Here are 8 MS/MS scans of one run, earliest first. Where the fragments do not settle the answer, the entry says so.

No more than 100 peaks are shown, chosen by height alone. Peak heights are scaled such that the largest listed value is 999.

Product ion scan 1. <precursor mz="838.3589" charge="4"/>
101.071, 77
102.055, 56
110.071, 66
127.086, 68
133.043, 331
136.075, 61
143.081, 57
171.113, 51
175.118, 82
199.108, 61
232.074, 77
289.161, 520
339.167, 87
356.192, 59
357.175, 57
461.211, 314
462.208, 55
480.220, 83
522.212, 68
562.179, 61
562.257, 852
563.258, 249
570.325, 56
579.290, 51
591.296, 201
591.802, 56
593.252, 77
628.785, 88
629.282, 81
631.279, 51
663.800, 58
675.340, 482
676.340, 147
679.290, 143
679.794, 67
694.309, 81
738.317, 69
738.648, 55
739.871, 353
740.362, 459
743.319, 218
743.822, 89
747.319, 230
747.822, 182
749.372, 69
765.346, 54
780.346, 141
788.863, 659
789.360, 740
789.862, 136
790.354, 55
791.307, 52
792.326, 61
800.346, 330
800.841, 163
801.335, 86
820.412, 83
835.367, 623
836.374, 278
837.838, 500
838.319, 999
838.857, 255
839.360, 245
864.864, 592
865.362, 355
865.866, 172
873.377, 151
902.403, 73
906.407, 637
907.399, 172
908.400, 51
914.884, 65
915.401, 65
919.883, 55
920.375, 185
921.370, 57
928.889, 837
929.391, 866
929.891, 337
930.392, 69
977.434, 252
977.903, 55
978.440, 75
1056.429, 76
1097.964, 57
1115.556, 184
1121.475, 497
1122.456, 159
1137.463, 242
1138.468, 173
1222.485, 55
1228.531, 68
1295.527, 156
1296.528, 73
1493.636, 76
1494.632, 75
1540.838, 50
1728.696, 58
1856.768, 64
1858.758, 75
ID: AAEAHVDAHYYEQNEQPTGTC[Carbamidomethyl]AAC[Carbamidomethyl]ITGDNR isolated at M+1 (very likely, 85%); or AAEAHVDAHYYEQNEQ[Deamidated]PTGTC[Carbamidomethyl]AAC[Carbamidomethyl]ITGDNR (long shot, 5%)
Matched intensity: 62%; Cleavages seen: 23 of 29
Annotated peaks (first sequence): 101.071 (imm Q), 102.055 (imm E), 110.071 (imm H), 133.043 (imm C(cam)), 136.075 (imm Y), 143.081 (b2), 171.113 (PT-CO internal), 175.118 (y1), 199.108 (PT internal), 232.074 (C[Carbamidomethyl]A internal), 289.161 (y2), 357.175 (PTGT internal), 461.211 (y4), 462.208 (b5-H2O), 480.220 (b5), 562.257 (y5), 563.258 (y5 iso1), 579.290 (b6), 675.340 (y6), 676.340 (y6 iso1), 679.290 (b12++), 679.794 (b12++ iso1), 694.309 (b7), 738.317 (b20+++), 738.648 (b20+++ iso1), 743.319 (b13++), 743.822 (b13++ iso1), 747.319 (y14++), 747.822 (y14++ iso1), 765.346 (b8), 800.346 (b14++), 800.841 (b14++ iso1), 835.367 (y7), 836.374 (y7 iso1), 864.864 (b15++), 865.362 (b15++ iso1), 865.866 (b15++ iso2), 902.403 (b9), 906.407 (y8), 919.883 (b16-H2O++), 920.375 (b16-NH3++), 928.889 (b16++), 929.391 (b16++ iso1), 929.891 (b16++ iso2), 930.392 (b16++ iso3), 977.434 (y9), 978.440 (y9 iso1), 1056.429 (b19++), 1097.964 (b20-H2O++), 1137.463 (y10), 1138.468 (y10 iso1), 1222.485 (b22++), 1228.531 (b11), 1295.527 (y12), 1296.528 (y12 iso1), 1493.636 (y14), 1494.632 (y14 iso1), 1728.696 (b15), 1856.768 (b16)

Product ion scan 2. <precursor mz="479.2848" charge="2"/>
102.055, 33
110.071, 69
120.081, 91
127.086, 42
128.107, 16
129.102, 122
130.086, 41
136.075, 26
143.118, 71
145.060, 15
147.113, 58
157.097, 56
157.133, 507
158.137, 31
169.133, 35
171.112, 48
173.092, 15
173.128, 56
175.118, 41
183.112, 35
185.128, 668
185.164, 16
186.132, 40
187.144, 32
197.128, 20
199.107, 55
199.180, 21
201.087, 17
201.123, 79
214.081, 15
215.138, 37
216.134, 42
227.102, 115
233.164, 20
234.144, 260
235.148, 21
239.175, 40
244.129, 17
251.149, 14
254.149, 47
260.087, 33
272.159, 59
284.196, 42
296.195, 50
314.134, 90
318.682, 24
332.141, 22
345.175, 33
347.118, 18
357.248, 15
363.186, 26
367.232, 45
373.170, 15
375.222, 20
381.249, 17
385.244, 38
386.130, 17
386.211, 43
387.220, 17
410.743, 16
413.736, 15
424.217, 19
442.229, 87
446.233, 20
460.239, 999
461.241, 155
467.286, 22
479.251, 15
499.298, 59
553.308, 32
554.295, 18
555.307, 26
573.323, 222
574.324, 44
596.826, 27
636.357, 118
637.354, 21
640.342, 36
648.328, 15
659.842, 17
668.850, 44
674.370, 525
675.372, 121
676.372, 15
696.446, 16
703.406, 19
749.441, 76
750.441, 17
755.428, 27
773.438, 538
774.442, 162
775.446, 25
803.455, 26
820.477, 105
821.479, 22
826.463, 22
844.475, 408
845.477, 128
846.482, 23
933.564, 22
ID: IAVTLPESK (near certain, 99%)
Matched intensity: 80%; Cleavages seen: 8 of 8
Annotated peaks: 102.055 (imm E), 129.102 (y1-H2O), 130.086 (y1-NH3), 143.118 (AV-CO internal), 147.113 (y1), 157.133 (a2), 158.137 (a2 iso1), 171.112 (AV internal), 173.128 (VT-CO internal), 183.112 (VT-H2O internal), 185.128 (b2), 186.132 (b2 iso1), 187.144 (TL-CO internal), 197.128 (TL-H2O internal), 199.107 (PE-CO internal), 201.123 (VT internal), 215.138 (TL internal), 216.134 (y2-H2O), 227.102 (PE internal), 234.144 (y2), 235.148 (y2 iso1), 254.149 (AVT-H2O internal), 272.159 (AVT internal), 284.196 (b3), 314.134 (PES internal), 345.175 (y3-H2O), 357.248 (a4), 363.186 (y3), 367.232 (b4-H2O), 385.244 (b4), 387.220 (y7++), 413.736 (y8-H2O++), 442.229 (y4-H2O), 460.239 (y4), 461.241 (y4 iso1), 555.307 (y5-H2O), 573.323 (y5), 574.324 (y5 iso1), 674.370 (y6), 675.372 (y6 iso1), 676.372 (y6 iso2), 755.428 (y7-H2O), 773.438 (y7), 774.442 (y7 iso1), 775.446 (y7 iso2), 826.463 (y8-H2O), 844.475 (y8), 845.477 (y8 iso1), 846.482 (y8 iso2)

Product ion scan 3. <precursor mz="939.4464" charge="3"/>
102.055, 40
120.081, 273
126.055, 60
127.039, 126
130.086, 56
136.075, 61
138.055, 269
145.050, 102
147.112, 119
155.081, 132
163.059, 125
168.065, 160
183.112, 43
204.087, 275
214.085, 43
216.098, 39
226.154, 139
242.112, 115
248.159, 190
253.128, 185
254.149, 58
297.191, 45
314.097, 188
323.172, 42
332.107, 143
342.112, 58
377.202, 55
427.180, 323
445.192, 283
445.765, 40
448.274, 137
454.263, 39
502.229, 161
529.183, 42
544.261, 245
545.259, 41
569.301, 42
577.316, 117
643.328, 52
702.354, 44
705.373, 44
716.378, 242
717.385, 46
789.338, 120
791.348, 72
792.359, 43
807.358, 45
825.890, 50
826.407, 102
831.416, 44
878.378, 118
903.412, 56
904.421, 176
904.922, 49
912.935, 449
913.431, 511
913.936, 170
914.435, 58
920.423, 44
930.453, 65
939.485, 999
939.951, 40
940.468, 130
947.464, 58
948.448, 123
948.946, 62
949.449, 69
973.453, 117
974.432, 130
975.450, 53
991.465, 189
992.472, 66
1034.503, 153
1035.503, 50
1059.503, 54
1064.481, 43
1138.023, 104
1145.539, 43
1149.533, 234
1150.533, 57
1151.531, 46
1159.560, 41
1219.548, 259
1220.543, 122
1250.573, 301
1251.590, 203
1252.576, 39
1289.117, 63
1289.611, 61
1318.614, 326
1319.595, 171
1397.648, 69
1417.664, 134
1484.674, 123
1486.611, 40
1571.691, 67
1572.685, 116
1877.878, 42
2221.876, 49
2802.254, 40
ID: LSENTDFLAPGVSSFTDSNQQESITK isolated at M+1 (very likely, 90%)
Matched intensity: 42%; Cleavages seen: 15 of 25
Annotated peaks: 102.055 (imm E), 120.081 (imm F), 130.086 (y1-NH3), 147.112 (y1), 183.112 (b2-H2O), 248.159 (y2), 254.149 (PGV internal), 427.180 (b4-NH3), 448.274 (y4), 577.316 (y5), 705.373 (y6), 789.338 (b7-H2O), 903.412 (b8-NH3), 904.421 (y17-NH3++), 904.922 (y17-NH3++ iso1), 912.935 (y17++), 913.431 (y17++ iso1), 913.936 (y17++ iso2), 914.435 (y17++ iso3), 920.423 (b8), 930.453 (y8-NH3), 947.464 (y8), 948.448 (y18++), 948.946 (y18++ iso1), 949.449 (y18++ iso2), 973.453 (b9-H2O), 974.432 (b9-NH3), 991.465 (b9), 992.472 (b9 iso1), 1034.503 (y9), 1035.503 (y9 iso1), 1145.539 (b11), 1149.533 (y10), 1150.533 (y10 iso1), 1151.531 (y10 iso2), 1250.573 (y11), 1397.648 (y12), 1484.674 (y13), 1571.691 (y14), 1572.685 (y14 iso1), 1877.878 (y18-H2O)

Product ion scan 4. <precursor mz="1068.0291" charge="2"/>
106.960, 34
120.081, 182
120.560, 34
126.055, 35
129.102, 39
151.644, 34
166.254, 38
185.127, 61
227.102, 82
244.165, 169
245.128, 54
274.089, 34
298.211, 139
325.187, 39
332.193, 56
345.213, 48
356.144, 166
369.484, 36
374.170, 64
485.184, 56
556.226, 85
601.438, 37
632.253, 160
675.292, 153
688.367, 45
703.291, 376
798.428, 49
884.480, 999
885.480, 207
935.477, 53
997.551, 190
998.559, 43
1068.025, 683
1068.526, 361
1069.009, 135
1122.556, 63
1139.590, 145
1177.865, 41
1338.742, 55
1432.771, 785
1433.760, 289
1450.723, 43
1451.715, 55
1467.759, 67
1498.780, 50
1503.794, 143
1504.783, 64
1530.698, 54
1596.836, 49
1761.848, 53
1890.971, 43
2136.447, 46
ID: FPEEEAPSTVLSQN[Deamidated]LFTPK (toss-up, 60%); or FPEEEAPSTVLSQ[Deamidated]NLFTPK (long shot, 25%)
Annotated peaks (first sequence): 120.081 (imm F), 129.102 (y1-H2O), 227.102 (PE internal), 244.165 (y2), 245.128 (b2), 345.213 (y3), 356.144 (PEE internal), 374.170 (b3), 485.184 (PEEE internal), 556.226 (PEEEA internal), 632.253 (b5), 703.291 (b6), 935.477 (y8), 1068.025 (prec++), 1068.526 (prec++ iso1), 1432.771 (y13), 1503.794 (y14), 1530.698 (b14)

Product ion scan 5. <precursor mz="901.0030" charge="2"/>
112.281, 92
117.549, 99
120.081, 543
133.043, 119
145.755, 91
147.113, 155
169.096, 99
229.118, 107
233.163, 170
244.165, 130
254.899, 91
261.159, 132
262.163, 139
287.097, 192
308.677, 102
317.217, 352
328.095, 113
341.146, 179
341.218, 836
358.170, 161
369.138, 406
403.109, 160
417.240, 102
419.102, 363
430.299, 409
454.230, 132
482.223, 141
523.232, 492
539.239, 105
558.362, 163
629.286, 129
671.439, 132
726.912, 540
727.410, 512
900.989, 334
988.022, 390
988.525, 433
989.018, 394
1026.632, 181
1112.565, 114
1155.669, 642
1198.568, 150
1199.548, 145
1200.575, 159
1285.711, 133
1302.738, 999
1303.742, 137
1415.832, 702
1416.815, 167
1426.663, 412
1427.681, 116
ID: NN[Deamidated]GVLFENQLLQIGLK (very likely, 90%)
Matched intensity: 46%; Cleavages seen: 10 of 15
Annotated peaks: 120.081 (imm F), 147.113 (y1), 233.163 (LF-CO internal), 261.159 (LF internal), 287.097 (b3), 317.217 (y3), 369.138 (b4-NH3), 430.299 (y4), 482.223 (b5-NH3), 558.362 (y5), 629.286 (b6-NH3), 671.439 (y6), 900.989 (prec++), 1026.632 (y9), 1155.669 (y10), 1285.711 (y11-NH3), 1302.738 (y11), 1303.742 (y11 iso1), 1415.832 (y12)

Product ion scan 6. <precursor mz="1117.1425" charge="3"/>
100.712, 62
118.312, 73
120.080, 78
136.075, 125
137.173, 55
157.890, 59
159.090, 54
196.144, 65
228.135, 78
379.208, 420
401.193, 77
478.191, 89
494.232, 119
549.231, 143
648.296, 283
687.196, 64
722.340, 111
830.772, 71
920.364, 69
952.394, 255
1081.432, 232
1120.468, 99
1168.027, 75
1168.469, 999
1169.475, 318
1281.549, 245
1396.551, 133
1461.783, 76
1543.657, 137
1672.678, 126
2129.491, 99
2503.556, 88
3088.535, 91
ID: ADYQAVDDEIEANLEEFDISEDDIDDGFR isolated at M+1 (toss-up, 50%); or ADYQAVDDEIEAN[Deamidated]LEEFDISEDDIDDGFR (long shot, 35%)
Annotated peaks (first sequence): 120.080 (imm F), 136.075 (imm Y), 379.208 (y3), 478.191 (b4), 494.232 (y4), 549.231 (b5), 648.296 (b6), 722.340 (y6), 952.394 (y8), 1081.432 (y9), 1120.468 (b10), 1168.469 (y10), 1169.475 (y10 iso1), 1281.549 (y11), 1396.551 (y12), 1543.657 (y13), 1672.678 (y14)

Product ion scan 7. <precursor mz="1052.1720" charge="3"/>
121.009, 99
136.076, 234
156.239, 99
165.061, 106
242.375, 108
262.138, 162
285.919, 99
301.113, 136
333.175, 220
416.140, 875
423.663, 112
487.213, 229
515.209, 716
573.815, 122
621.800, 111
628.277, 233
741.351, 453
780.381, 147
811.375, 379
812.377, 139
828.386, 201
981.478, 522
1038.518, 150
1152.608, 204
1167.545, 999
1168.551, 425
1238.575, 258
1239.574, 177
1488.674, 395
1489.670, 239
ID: DANDVPIQC[Carbamidomethyl]EISPLISYAGEGLESYVADK isolated at M+1 (very likely, 90%)
Matched intensity: 79%; Cleavages seen: 10 of 28
Annotated peaks: 136.076 (imm Y), 262.138 (y2), 301.113 (b3), 333.175 (y3), 416.140 (b4), 487.213 (a5), 515.209 (b5), 741.351 (PIQC[Carbamidomethyl]EI internal), 811.375 (y7), 812.377 (y7 iso1), 981.478 (y9), 1167.545 (y11), 1168.551 (y11 iso1), 1238.575 (y12), 1239.574 (y12 iso1), 1488.674 (y14), 1489.670 (y14 iso1)

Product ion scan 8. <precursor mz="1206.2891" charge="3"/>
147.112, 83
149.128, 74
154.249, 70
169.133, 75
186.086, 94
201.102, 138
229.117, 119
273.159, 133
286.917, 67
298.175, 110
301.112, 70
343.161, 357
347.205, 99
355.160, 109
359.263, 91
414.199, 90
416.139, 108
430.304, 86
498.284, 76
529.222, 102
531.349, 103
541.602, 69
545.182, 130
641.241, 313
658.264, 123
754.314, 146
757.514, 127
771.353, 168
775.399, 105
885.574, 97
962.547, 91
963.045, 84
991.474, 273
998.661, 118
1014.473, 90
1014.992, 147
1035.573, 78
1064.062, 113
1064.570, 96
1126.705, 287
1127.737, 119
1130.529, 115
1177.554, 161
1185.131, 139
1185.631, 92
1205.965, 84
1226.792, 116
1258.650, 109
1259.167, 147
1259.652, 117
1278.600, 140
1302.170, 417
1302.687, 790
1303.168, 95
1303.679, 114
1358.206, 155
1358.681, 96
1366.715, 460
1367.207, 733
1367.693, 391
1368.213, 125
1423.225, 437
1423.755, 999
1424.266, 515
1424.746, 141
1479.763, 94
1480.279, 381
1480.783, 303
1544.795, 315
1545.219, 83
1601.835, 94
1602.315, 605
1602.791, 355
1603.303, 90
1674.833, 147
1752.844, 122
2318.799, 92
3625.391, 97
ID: IDNADELLESFLEGFHDESTQVQLQLLTAIVK isolated at M+1 (very likely, 90%)
Matched intensity: 39%; Cleavages seen: 20 of 31
Annotated peaks: 147.112 (y1), 229.117 (b2), 301.112 (DNA internal), 343.161 (b3), 359.263 (y3), 414.199 (b4), 416.139 (DNAD internal), 430.304 (y4), 529.222 (b5), 531.349 (y5), 641.241 (b6-NH3), 658.264 (b6), 754.314 (b7-NH3), 757.514 (y7), 771.353 (b7), 885.574 (y8), 998.661 (y9), 1035.573 (y18++), 1064.062 (y19++), 1064.570 (y19++ iso1), 1126.705 (y10), 1185.131 (y21++), 1185.631 (y21++ iso1), 1258.650 (y22++), 1302.170 (y23++), 1358.206 (y24-NH3++), 1366.715 (y24++), 1367.207 (y24++ iso1), 1423.225 (y25++), 1479.763 (y26++), 1601.835 (y28++)

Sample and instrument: Origin (species): Homo sapiens. Sample details: fraction: 06. Protein digestion was performed with trypsin. MS2 fragmentation method: HCD.